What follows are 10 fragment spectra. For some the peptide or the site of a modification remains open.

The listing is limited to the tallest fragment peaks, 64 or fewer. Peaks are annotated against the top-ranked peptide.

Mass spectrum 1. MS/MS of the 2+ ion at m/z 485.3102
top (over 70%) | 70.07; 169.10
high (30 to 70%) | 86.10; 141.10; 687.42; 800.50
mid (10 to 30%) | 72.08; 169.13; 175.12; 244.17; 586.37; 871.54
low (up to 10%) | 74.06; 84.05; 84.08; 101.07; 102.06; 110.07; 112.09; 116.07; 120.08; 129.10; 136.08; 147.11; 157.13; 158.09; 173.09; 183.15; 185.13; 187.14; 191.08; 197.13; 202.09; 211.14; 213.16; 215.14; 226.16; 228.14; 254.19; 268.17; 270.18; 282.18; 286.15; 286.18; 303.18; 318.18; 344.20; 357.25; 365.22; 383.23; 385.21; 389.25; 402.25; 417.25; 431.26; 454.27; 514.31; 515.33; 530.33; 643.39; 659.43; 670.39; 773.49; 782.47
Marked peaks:
- P immonium, 70.07
- L/I immonium, 86.10
- a2+, 169.13
- V immonium, 72.08
- y2+, 244.17
- b2+, 197.13
- F immonium, 120.08
- internal VFVA, 417.25
- internal FVA, 318.18
- y1-H2O+, 129.10
- y3+, 357.25
- y1+, 147.11
- y7+, 773.49
- K-NH3 immonium, 84.08
- b5+, 514.31
- b3+, 344.20
- internal VAV, 270.18
- y2-H2O+, 226.16
Putative peptide: PVFVAVLPK
Estimated confidence: 45%
Runners-up: none close

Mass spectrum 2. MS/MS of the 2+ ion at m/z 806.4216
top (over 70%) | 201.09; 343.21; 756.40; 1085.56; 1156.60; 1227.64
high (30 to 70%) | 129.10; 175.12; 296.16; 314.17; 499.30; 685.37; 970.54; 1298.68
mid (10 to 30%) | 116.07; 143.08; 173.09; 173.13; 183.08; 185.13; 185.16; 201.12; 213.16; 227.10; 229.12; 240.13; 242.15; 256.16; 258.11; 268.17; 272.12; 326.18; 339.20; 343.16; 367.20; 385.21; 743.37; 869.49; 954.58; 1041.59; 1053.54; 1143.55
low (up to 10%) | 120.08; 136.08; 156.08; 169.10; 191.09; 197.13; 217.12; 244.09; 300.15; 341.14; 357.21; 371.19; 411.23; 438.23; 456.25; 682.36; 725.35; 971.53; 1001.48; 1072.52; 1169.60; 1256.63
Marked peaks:
- y12+, 1156.60
- y13+, 1227.64
- y3+, 343.21
- y11+, 1085.56
- b2+, 201.09
- y8+, 756.40
- y7+, 685.37
- y14+, 1298.68
- y10+, 970.54
- y5+, 499.30
- b3+, 314.17
- y1+, 175.12
- b3-H2O+, 296.16
- y9+, 869.49
- internal GEGV, 343.16
- b4-H2O+, 367.20
- a2+, 173.09
- internal AA, 143.08
- b4+, 385.21
- internal LAG, 242.15
- b2-H2O+, 183.08
- internal AL, 185.13
- y3-NH3+, 326.18
- internal ALA, 256.16
- internal VPA, 268.17
- internal AAD, 258.11
- b5-H2O+, 438.23
- b5+, 456.25
- internal LAGE, 371.19
- b8-H2O+, 725.35
- internal PA, 169.10
- internal GEG, 244.09
- internal VP, 197.13
- a4+, 357.21
Putative peptide: EALAAADTLAGEGVPAR
Estimated confidence: 99%
Runners-up: none close

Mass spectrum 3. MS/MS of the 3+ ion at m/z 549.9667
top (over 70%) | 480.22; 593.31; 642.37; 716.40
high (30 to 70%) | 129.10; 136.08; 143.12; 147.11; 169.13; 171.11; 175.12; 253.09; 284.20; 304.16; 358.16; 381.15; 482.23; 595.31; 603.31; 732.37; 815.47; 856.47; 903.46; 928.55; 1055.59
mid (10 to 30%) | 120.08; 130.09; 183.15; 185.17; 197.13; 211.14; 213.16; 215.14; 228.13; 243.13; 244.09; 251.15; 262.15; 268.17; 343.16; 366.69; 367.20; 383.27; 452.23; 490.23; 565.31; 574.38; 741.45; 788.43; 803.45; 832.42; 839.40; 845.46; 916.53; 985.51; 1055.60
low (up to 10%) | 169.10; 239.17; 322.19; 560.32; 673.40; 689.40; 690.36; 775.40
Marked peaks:
- b6+, 593.31
- b5+, 480.22
- internal AVL, 284.20
- y4+, 482.23
- y9+, 1055.59
- y5+, 595.31
- y6+, 732.37
- b2+, 253.09
- y1+, 147.11
- y1-H2O+, 129.10
- b4+, 381.15
- Y immonium, 136.08
- y3+, 367.20
- y7+, 845.46
- y1-NH3+, 130.09
- b8+, 803.45
- internal DGA, 244.09
- b9+, 916.53
- y6++, 366.69
- a5+, 452.23
- internal DGAV, 343.16
- a6+, 565.31
- internal GAV, 228.13
- internal PLLHL, 574.38
- internal PLLHLN(+0.98), 689.40
- b7+, 690.36
Putative peptide: HDGAVLPLLHLN(+0.98)GYK
Estimated confidence: 99%
Runners-up: none close

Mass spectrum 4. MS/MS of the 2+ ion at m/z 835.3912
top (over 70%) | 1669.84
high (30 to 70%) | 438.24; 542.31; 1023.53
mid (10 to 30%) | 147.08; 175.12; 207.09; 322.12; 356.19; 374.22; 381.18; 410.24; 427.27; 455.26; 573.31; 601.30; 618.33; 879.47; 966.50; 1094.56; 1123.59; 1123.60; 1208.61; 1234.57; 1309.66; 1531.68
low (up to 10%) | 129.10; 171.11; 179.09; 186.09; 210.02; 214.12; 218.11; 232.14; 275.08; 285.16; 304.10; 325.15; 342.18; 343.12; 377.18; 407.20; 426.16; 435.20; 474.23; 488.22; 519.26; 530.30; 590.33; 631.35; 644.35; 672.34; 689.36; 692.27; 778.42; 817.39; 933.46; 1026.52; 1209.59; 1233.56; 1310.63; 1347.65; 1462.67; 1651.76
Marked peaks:
- y10+, 1023.53
- y11+, 1094.56
- y12+, 1208.61
- y8+, 879.47
- internal GVAQ, 356.19
- y9+, 966.50
- y1+, 175.12
- y13+, 1309.66
- y3+, 374.22
- y7+, 778.42
- y6+, 631.35
- y5+, 530.30
- b4-H2O+, 343.12
Putative peptide: N(+0.98)GSTTNAGSTFTGVAQR
Estimated confidence: 95%
Runners-up: none close

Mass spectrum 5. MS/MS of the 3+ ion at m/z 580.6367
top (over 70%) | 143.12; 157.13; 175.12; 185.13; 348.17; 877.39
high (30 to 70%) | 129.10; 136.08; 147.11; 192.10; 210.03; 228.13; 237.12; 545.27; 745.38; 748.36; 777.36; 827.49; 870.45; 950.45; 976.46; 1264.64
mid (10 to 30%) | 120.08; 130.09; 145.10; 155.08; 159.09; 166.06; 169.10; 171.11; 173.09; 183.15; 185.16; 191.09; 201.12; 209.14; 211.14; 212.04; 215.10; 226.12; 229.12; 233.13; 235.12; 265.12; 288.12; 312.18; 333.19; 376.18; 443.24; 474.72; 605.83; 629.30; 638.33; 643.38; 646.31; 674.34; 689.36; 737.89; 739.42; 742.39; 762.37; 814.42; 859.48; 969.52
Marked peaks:
- y1+, 175.12
- Y immonium, 136.08
- y12+, 1264.64
- a2+, 237.12
- b14-H2O++, 745.38
- y10-NH3++, 545.27
- y8+, 870.45
- y9+, 969.52
- y13++, 689.36
- y7+, 742.39
- y6+, 629.30
- y14++, 737.89
- y4+, 443.24
- b2+, 265.12
Putative peptide: YTPLTGHVQIADNPGR via the M+1 peak
Estimated confidence: 99%
Runners-up: none close

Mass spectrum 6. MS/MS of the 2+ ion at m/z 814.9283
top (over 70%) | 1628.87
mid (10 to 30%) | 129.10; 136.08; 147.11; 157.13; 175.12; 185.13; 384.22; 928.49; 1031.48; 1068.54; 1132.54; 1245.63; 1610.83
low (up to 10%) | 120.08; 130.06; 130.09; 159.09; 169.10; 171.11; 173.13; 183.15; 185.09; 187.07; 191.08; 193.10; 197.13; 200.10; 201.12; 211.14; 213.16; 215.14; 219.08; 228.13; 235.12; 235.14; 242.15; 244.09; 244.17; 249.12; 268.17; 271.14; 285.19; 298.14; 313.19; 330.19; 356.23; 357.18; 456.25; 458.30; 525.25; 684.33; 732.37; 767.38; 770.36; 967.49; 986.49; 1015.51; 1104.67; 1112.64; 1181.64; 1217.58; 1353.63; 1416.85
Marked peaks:
- y10+, 1132.54
- y1+, 175.12
- b5+, 384.22
- y9+, 1031.48
- b2+, 185.13
- a2+, 157.13
- y11+, 1245.63
- Y immonium, 136.08
- b4+, 313.19
- y9-CH4SO+, 967.49
- a5+, 356.23
- internal LAG, 242.15
- y6+, 684.33
- internal AGA, 200.10
- a4+, 285.19
Putative peptide: ALAGAITSLM(+15.99)TGTSYR
Estimated confidence: 80%
Runners-up: none close

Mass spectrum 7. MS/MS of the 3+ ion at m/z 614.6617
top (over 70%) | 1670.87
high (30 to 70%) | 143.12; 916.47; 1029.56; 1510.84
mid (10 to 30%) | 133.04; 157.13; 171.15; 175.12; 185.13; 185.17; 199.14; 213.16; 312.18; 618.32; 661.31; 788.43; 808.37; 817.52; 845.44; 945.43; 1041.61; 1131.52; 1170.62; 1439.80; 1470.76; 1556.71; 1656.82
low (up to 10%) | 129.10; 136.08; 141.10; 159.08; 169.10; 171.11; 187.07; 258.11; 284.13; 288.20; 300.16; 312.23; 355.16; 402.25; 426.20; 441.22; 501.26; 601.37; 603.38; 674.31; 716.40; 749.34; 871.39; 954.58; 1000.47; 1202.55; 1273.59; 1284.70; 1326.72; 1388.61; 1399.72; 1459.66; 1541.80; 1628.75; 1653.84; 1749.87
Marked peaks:
- y15+, 1670.87
- y14+, 1510.84
- a2+, 143.12
- y1+, 175.12
- y13+, 1439.80
- y5+, 618.32
- y11+, 1170.62
- C(cam) immonium, 133.04
- y7+, 788.43
- internal EGL, 300.16
- y15-NH3+, 1653.84
- y12+, 1326.72
- b2+, 171.11
- internal C(+57.02)ALR, 501.26
- y2+, 288.20
- y3+, 402.25
Putative peptide: GIC(+57.02)ALRPGVEGLSENIR via the M+1 peak
Estimated confidence: 99%
Runners-up: none close

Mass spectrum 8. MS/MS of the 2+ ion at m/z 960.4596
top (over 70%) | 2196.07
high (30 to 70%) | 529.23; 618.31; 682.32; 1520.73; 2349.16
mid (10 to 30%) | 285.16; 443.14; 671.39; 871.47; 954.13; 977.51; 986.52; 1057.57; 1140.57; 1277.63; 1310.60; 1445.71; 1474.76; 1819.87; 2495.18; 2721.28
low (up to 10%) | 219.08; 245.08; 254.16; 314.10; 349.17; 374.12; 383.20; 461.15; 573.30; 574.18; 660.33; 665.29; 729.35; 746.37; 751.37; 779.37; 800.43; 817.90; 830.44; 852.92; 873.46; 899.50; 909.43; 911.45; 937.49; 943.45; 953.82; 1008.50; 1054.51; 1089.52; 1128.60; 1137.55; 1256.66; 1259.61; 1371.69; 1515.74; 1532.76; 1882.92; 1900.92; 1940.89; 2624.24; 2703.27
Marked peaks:
- y13+, 1445.71
- y10+, 1140.57
- y9+, 977.51
- y17+, 1819.87
- y11+, 1277.63
- y6+, 660.33
- y14+, 1532.76
- y16++, 852.92
- y8+, 830.44
- b8+, 779.37
- y5+, 573.30
- a8+, 751.37
- b12+, 1259.61
Putative peptide: VDATSPAHYFAVSPETAR via the M+1 peak
Estimated confidence: 90%
Runners-up: none close

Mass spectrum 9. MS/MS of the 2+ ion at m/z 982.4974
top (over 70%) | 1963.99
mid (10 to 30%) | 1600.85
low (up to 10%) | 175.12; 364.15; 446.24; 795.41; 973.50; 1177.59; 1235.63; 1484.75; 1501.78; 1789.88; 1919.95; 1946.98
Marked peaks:
- prec+, 1963.99
- y15+, 1600.85
- y1+, 175.12
- b17+, 1789.88
- y14-NH3+, 1484.75
- y11+, 1177.59
- y14+, 1501.78
- b3+, 364.15
- y7+, 795.41
- prec-H2O++, 973.50
Putative peptide: FTDVPARPVGEAGTYLDR
Estimated confidence: 90%
Runners-up: none close

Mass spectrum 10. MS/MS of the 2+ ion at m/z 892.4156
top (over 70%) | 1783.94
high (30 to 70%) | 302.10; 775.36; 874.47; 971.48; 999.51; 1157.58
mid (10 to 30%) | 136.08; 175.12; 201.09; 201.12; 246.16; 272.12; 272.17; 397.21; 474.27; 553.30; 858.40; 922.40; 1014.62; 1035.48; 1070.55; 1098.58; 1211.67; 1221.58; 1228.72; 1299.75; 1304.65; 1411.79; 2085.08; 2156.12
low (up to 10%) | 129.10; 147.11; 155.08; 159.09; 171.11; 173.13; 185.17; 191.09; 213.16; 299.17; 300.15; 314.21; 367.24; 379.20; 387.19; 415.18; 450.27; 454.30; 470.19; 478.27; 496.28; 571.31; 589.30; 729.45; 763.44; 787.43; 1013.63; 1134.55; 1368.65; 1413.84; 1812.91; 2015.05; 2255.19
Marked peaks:
- y11-CH4SO+, 1157.58
- b3+, 302.10
- y9-CH4SO+, 971.48
- y7+, 775.36
- y9+, 1035.48
- y2+, 246.16
- y11+, 1221.58
- y1+, 175.12
- y8-CH4SO+, 858.40
- y12-CH4SO+, 1304.65
- y8+, 922.40
- y10-CH4SO+, 1070.55
- y4+, 474.27
- a4+, 387.19
- y10+, 1134.55
- b4+, 415.18
- y5+, 589.30
- y12+, 1368.65
- internal VEA, 300.15
Putative peptide: ADDLFSVLM(+15.99)GEDVEAR via the M+1 peak
Estimated confidence: 99%
Runners-up: none close

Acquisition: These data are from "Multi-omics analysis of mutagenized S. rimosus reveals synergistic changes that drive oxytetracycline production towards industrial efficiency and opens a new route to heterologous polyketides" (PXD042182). Sample from Streptomyces rimosus subsp. rimosus. Digestion enzyme: trypsin. Data were collected on Q Exactive HF. Fragment m/z values are singly charged equivalents where a charge could be assigned, and as recorded otherwise.